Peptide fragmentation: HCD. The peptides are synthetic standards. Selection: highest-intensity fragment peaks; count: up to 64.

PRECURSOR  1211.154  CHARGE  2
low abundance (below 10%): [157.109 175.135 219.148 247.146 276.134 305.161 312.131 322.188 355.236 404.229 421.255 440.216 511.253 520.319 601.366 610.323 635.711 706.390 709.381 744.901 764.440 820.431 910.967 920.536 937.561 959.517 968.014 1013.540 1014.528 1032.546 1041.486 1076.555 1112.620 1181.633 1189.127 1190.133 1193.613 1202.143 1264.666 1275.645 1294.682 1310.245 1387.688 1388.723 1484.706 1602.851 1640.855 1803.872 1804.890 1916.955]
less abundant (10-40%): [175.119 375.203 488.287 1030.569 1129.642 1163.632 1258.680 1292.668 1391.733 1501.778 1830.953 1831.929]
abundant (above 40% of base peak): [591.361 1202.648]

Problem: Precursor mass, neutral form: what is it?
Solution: By the relation M = (m/z − 1.00728) × 2, M is 2420.293 Da.

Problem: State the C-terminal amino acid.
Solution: Residue: arginine (R).

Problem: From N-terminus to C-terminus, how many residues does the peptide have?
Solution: 20 residues in total.

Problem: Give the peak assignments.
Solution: 175.12 y1 +R | 322.19 y2 +F | 421.26 y3 +V | 520.32 y4 +V | 591.36 y5 +A | 706.39 y6 +D | 820.43 y7 +N | 1030.57 y9 +PI | 1129.64 y10 +V | 1258.68 y11 +E | 1501.78 y13 +NE | 910.97 y15^2 +YR | 247.15 b2 +VF | 375.20 b3 +Q | 488.29 b4 +I | 601.37 b5 +L | 764.44 b6 +Y | 920.54 b7 +R | 1163.63 b9 +NE | 1292.67 b10 +E | 1391.73 b11 +V | 744.90 b12^2 +P | 1830.95 b15 +IND | 157.11 y1-H2O | 305.16 y2-NH3 | 404.23 y3-NH3 | 1013.54 y9-NH3 | 1112.62 y10-NH3 | 1640.86 y14-NH3 | 1275.65 b10-NH3 | 219.15 a2 | 1264.67 a10 | 1202.14 precursor-H2O^2 | 1202.65 precursor-NH3^2 | 276.13 int. FQ | 355.24 int. QIL | 440.22 int. PIND | 511.25 int. PINDA | 610.32 int. PINDAV

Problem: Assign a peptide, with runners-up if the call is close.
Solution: VFQILYRNEEVPINDAVVFR
Match probability: 99%
Other candidates: nothing close